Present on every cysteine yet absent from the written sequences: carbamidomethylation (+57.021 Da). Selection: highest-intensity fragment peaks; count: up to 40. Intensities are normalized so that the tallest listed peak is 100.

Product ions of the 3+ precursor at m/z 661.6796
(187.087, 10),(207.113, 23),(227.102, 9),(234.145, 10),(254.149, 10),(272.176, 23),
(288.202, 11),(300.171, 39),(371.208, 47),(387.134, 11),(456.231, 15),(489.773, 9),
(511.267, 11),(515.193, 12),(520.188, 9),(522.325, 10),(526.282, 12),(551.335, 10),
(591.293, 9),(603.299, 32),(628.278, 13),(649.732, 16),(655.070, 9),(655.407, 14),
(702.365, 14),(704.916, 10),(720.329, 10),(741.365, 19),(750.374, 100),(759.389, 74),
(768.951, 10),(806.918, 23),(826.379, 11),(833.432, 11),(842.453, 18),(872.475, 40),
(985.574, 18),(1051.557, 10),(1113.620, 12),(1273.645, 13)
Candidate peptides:
1. LWALPQ(deam)CQLLGVFSGHR, 98%
PTMs: deamidation on Q6; Chemical formula: C91H139N25O23S; Observed mass: 1982.017 Da
Interpreted peaks: 227.102 int(PQ(deam)), 272.176 a2, 300.171 b2, 371.208 b3, 387.134 int(PQ(deam)C), 456.231 y4, 515.193 int(PQ(deam)CQ), 603.299 y5, 628.278 int(PQ(deam)CQL), 702.365 y6, 750.374 y13(2+), 759.389 y7, 806.918 y14(2+), 833.432 y15-18(2+), 872.475 y8, 1113.620 y10, 1273.645 y11

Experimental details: Taxonomy: Homo sapiens. Sample conditions: run type: fraction series; material: cell lysate tryptic digest; method: 2D SCX-RP UHPLC-MS/MS, long gradients; fraction: SCX 100 mM salt step. Enzyme: trypsin. Fragmented using HCD.